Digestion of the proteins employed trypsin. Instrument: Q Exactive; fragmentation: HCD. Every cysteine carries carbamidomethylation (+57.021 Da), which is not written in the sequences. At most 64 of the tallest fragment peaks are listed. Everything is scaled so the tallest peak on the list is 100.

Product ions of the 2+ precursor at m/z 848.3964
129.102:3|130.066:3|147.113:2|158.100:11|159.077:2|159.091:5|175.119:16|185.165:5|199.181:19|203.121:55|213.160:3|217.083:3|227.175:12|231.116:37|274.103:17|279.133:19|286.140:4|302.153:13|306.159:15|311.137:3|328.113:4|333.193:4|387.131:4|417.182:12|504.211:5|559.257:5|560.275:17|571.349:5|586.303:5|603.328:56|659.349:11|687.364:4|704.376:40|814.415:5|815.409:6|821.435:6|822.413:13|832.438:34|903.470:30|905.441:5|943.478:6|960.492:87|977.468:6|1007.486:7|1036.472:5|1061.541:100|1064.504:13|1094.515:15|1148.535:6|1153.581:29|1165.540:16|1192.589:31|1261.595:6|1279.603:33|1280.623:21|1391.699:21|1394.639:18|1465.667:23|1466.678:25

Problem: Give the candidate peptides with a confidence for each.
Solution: MVADSMTGAQTPTVMR
Conf.: 0.99
Other candidates: -

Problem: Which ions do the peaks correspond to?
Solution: y1 at 175.119, y2 at 306.159, y5 at 603.328, y6 at 704.376, y7 at 832.438, y8 at 903.470, y9 at 960.492, y10 at 1061.541, y11 at 1192.589, y12 at 1279.603, y13 at 1394.639, y14 at 1465.667, b2 at 231.116, b3 at 302.153, b4 at 417.182, b5 at 504.211, y5-NH3 at 586.303, y7-NH3 at 815.409, y12-H2O at 1261.595, a2 at 203.121, internal TG at 159.077, internal ADS at 274.103, internal VAD at 286.140, y14 iso1 at 1466.678

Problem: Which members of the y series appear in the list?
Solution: y1, y2, y5, y6, y7, y8, y9, y10, y11, y12, y13 and y14.

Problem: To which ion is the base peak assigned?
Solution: The signal at m/z 1061.541 corresponds to y10, namely the last 10 residues (TGAQTPTVMR), charge 1+.

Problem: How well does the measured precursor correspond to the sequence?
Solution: Calculated m/z 848.3968 implies an error of -0.4 ppm.